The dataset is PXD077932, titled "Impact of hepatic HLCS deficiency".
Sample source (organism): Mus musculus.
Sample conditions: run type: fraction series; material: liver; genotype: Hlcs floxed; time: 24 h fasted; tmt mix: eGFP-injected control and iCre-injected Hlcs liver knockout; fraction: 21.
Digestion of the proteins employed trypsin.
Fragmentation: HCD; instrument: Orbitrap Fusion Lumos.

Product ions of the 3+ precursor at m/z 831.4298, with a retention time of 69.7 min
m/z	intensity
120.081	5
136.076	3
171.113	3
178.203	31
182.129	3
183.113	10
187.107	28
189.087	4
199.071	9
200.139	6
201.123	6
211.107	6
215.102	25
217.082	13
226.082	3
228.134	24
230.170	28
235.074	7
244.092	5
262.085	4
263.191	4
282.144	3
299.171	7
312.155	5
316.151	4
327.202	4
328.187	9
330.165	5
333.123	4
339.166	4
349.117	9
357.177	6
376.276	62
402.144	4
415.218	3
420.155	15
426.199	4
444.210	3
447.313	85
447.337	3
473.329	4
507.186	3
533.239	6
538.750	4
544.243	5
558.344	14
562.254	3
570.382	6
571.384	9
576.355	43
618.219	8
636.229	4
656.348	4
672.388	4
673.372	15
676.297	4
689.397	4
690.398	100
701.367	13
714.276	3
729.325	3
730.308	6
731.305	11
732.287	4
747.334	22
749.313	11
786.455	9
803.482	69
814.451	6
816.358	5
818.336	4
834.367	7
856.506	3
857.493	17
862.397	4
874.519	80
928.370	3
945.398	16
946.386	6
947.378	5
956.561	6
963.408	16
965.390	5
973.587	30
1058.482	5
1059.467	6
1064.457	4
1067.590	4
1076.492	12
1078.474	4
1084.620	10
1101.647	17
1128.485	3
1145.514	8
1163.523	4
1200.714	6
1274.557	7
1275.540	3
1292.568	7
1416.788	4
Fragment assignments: 376.276 y1; 447.313 y2; 576.355 y3; 690.398 y4; 803.482 y5; 874.519 y6; 973.587 y7; 1101.647 y8; 1200.714 y9; 1416.788 y11; 215.102 b2; 328.187 b3; 415.218 b4; 562.254 b5; 676.297 b6; 747.334 b7; 834.367 b8; 963.408 b9; 1076.492 b10; 1163.523 b11; 1292.568 b12; 558.344 y3-H2O; 672.388 y4-H2O; 673.372 y4-NH3; 786.455 y5-NH3; 856.506 y6-H2O; 857.493 y6-NH3; 956.561 y7-NH3; 1084.620 y8-NH3; 544.243 b5-H2O; 729.325 b7-H2O; 730.308 b7-NH3; 816.358 b8-H2O; 945.398 b9-H2O; 946.386 b9-NH3; 1058.482 b10-H2O; 1059.467 b10-NH3; 1145.514 b11-H2O; 1274.557 b12-H2O; 1275.540 b12-NH3; 187.107 a2; 171.113 internal-VA; 183.113 internal-IS-H2O; 189.087 internal-SE-CO; 199.071 internal-SE-H2O; 200.139 internal-VQ-CO; 201.123 internal-IS; 217.082 internal-SE; 226.082 internal-NE-H2O; 228.134 internal-VQ; 235.074 internal-SM(+15.99); 244.092 internal-NE; 262.085 internal-M(+15.99)N; 299.171 internal-QVA; 312.155 internal-SEL-H2O; 316.151 internal-SEV; 327.202 internal-VQV; 330.165 internal-SEL; 333.123 internal-M(+15.99)NA; 339.166 internal-EVQ-H2O; 349.117 internal-SM(+15.99)N; 357.177 internal-EVQ; 420.155 internal-SM(+15.99)NA; 444.210 internal-SEVQ; 230.170 tag ion
Candidate peptides: {"DVISM(+15.99)NASELSEVQVALNEAK(+229.16)": "high, 99%"}
Molecular formula: C102[13C]4H179N26[15N]O39S; Monoisotopic mass: 2491.2679 Da; Mass error: -0.1 ppm; Matched intensity: 83%; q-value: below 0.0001; Protein's organism: Mus musculus; Neutral mass: 2491.268 Da